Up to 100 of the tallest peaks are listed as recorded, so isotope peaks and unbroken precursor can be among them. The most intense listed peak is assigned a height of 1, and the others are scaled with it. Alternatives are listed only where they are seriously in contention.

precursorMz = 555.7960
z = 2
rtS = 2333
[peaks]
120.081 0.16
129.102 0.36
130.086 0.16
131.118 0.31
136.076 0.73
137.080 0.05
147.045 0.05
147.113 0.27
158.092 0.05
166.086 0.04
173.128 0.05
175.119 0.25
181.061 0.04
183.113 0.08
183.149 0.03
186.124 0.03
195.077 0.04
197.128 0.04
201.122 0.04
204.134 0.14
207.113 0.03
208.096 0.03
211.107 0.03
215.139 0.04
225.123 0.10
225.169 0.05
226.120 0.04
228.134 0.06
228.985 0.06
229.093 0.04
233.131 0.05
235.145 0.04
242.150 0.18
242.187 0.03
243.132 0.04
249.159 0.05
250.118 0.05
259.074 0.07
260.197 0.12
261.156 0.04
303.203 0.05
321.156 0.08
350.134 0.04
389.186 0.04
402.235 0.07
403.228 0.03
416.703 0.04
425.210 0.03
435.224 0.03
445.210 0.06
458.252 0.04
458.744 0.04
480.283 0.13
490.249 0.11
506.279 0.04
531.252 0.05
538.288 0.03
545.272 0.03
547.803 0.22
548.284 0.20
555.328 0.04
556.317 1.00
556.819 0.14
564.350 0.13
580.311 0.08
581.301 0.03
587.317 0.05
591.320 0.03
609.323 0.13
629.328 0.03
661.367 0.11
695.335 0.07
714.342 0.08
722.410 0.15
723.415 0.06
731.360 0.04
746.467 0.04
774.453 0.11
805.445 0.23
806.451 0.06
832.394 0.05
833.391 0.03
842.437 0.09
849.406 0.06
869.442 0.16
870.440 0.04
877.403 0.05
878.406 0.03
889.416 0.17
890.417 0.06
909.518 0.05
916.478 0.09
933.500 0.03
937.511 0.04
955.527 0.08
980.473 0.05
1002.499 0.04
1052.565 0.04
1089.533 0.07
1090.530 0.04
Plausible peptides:
* LQM(+15.99)IEGYLK - 0.99
Molecular formula: C50H83N11O15S | Monoisotopic mass: 1109.5791 Da | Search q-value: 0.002
Annotation: y1-H2O at 129.10 | y1-NH3 at 130.09 | immonium Y at 136.08 | immonium Y 13C at 137.08 | y1 at 147.11 | b2-NH3 at 225.12 | b2 at 242.15 | y2-H2O at 242.19 | y2 at 260.20 | EGY internal at 350.13 | b3 at 389.19 | y7-CH4SO^2 at 403.23 | y7^2 at 435.22 | y4 at 480.28 | y8-H2O^2 at 490.25 | y5-H2O at 591.32 | y5 at 609.32 | y6 at 722.41 | y6 13C at 723.42 | y7-CH4SO at 805.45 | y7-CH4SO 13C at 806.45 | y7 at 869.44 | y7 13C at 870.44 | y8-CH4SO at 933.50 | y8-NH3 at 980.47

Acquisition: Peptides were produced with trypsin as the protease. Run on Orbitrap Exploris 480, fragmented with HCD.